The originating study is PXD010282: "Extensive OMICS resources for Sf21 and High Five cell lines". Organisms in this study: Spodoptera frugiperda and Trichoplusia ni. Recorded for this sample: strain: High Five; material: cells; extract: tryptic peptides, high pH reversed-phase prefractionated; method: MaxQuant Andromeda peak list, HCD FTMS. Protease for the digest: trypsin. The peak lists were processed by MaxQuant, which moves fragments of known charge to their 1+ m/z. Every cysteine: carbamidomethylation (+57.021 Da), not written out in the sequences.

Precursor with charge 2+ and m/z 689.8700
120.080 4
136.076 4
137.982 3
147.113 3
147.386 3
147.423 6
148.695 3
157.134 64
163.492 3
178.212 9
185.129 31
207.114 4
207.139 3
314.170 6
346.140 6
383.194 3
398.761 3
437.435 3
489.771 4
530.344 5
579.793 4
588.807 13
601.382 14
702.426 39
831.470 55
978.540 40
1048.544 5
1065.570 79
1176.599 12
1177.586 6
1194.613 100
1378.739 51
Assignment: AIESFETANLRK (99%)
Chemical formula: C60H99N17O20
Error: +0.2 ppm
Matched intensity: 91%
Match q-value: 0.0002
Observed mass: 1377.725 Da
Ions assigned:
1194.613	y(10)
1065.570	y(9)
157.134	a(2)
831.470	y(7)
1378.739	parent
978.540	y(8)
702.426	y(6)
185.129	b(2)
601.382	y(5)
588.807	y(10)-H2O 2+
1176.599	y(10)-H2O
314.170	b(3)
1177.586	y(10)-NH3
1048.544	y(9)-NH3
530.344	y(4)
489.771	y(8) 2+
120.080	imm(F)
383.194	b(4)-H2O
147.113	y(1)